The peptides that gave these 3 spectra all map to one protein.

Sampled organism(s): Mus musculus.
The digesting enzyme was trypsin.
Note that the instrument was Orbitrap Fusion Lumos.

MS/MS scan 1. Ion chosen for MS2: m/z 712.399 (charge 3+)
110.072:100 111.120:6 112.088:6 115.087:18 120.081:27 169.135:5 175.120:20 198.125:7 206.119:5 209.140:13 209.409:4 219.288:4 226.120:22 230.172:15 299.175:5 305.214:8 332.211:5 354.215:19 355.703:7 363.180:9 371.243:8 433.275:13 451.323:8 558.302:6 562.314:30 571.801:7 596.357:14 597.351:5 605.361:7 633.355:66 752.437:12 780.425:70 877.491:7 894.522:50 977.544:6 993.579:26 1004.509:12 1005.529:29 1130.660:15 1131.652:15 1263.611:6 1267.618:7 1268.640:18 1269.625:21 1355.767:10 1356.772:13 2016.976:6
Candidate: (tmtpro)-QEAFPQHVLGQPQPVR
Confidence in the match: 99%
Fragment assignments: 110.072 is imm H, 780.425 is b4, 633.355 is b3, 894.522 is y8, 562.314 is b2, 1005.529 is b6, 120.081 is imm F, 993.579 is y9, 226.120 is PQ internal, 175.120 is y1, 354.215 is y3-NH3, 1130.660 is y10, 596.357 is y5, 433.275 is b1, 1356.772 is y12 13C, 1355.767 is y12, 363.180 is PQH internal, 371.243 is y3, 305.214 is whole tag, 605.361 is a3, 198.125 is PQ-CO internal, 571.801 is b7(2+), 877.491 is b5, 977.544 is a6, 112.088 is imm R-NH3, 299.175 is LGQ internal

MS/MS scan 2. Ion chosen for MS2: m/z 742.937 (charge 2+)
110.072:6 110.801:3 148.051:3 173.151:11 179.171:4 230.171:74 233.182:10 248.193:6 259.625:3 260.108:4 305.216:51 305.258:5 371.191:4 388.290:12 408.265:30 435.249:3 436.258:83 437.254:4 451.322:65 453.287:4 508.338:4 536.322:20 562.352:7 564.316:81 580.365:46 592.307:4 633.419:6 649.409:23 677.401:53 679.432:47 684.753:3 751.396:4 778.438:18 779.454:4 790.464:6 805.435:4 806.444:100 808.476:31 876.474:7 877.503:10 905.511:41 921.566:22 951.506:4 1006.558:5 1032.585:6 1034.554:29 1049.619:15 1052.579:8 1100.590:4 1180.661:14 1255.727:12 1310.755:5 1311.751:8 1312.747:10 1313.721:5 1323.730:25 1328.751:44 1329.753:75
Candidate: (tmtpro)-MQLEVEK(tmtpro)
Confidence in the match: 99%
Fragment assignments: 806.444 is b4, 436.258 is b1, 564.316 is b2, 451.322 is y1, 677.401 is b3, 305.216 is whole tag, 679.432 is y3, 580.365 is y2, 905.511 is b5, 808.476 is y4, 408.265 is a1, 1034.554 is b6, 649.409 is a3, 921.566 is y5, 536.322 is a2, 1049.619 is y6, 562.352 is y2-H2O, 790.464 is y4-H2O, 1032.585 is y6-NH3, 1006.558 is a6, 371.191 is QLE internal

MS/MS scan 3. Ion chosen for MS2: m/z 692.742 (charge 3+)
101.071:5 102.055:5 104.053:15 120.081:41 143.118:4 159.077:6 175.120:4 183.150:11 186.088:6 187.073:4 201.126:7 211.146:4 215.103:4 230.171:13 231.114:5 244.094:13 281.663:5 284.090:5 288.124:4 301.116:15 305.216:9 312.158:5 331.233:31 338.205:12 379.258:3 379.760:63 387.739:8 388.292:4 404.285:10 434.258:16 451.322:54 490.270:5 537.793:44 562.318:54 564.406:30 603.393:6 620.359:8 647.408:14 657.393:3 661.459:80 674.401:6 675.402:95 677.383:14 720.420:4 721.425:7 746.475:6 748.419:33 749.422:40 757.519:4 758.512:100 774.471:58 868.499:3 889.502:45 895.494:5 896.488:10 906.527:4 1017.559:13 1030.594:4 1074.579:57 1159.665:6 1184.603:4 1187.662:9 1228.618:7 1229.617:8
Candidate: (tmtpro)-EQLVDQGIMPPLK(tmtpro)
Confidence in the match: 99%
Fragment assignments: 758.512 is y4, 675.402 is b3, 661.459 is y3, 379.760 is y4(2+), 774.471 is b4, 1074.579 is b7, 562.318 is b2, 451.322 is y1, 889.502 is b5, 331.233 is y3(2+), 564.406 is y2, 434.258 is b1, 104.053 is imm M, 301.116 is DQG internal, 647.408 is a3, 1017.559 is b6, 244.094 is DQ internal, 183.150 is PL-CO internal, 305.216 is whole tag, 1187.662 is b8, 186.088 is QG internal, 1159.665 is a8, 746.475 is a4, 102.055 is imm E, 101.071 is imm Q, 215.103 is VD internal, 211.146 is PL internal, 657.393 is b3-H2O

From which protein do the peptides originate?
Myocardin-related transcription factor B (Mrtfb, P59759).

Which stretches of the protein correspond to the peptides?
EQLVDQGIMPPLK (53-65), MQLEVEK (583-589), QEAFPQHVLGQPQPVR (767-782).

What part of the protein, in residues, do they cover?
Sequence coverage is 3% (36 of 1080 residues).